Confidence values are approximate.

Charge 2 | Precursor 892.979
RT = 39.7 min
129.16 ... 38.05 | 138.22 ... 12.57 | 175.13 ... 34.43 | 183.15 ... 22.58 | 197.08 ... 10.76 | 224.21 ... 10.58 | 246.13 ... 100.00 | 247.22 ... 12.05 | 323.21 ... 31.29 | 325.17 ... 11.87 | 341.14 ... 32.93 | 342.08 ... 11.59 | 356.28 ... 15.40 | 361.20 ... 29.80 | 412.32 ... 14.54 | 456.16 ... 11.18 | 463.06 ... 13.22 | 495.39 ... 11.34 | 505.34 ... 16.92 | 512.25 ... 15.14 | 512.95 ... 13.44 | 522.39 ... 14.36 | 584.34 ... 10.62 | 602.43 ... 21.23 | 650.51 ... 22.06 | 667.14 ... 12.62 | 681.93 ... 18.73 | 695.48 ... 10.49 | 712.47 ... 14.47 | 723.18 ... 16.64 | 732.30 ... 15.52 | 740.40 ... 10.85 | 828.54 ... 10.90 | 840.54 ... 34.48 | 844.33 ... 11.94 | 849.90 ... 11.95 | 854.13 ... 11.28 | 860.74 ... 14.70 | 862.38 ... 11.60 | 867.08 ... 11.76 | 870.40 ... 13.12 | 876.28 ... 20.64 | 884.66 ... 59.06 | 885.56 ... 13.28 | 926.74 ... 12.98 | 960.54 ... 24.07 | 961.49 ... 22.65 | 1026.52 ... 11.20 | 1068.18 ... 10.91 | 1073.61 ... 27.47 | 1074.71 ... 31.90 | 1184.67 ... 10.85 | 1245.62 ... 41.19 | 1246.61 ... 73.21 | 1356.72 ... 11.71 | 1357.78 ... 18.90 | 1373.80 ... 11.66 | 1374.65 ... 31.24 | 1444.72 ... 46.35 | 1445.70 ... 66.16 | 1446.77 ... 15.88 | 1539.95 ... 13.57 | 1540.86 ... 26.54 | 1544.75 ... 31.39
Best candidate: KLVAQGDLTQEQLDAR
Probability correct: 0.99
PTMs: none | Molecular formula: C75H129N23O27 | Calculated mass: 1783.9428 Da | Matched intensity: 35% | Backbone bonds with an ion: 9 of 15 | Neutral mass: 1783.943 Da | Stretches of unproven order: K1-V3, G6-D7, T9-E11, Q12-L13
Assigned peaks: y1 175.13; b2-H2O 224.21; y2 246.13; b3-H2O 323.21; b3 341.14; y3 361.20; b4 412.32; b5-H2O 522.39; y5-H2O 584.34; y5 602.43; b7-NH3 695.48; b7 712.47; y8 960.54; y9 1073.61; y11 1245.62; y12 1373.80; y13 1444.72; b14 1539.95

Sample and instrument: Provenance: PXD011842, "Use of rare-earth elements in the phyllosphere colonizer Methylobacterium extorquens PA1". Species: Methylorubrum extorquens PA1. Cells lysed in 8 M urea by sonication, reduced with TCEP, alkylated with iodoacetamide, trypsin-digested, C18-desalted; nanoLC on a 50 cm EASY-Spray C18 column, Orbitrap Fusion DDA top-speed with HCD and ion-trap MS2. Recorded for this sample: strain: PA1; material: bacterial cells; setting: in planta (Arabidopsis thaliana phyllosphere). For digestion, trypsin was used. Instrument: Orbitrap Fusion, HCD. Fragment m/z values are accurate only to about 0.5.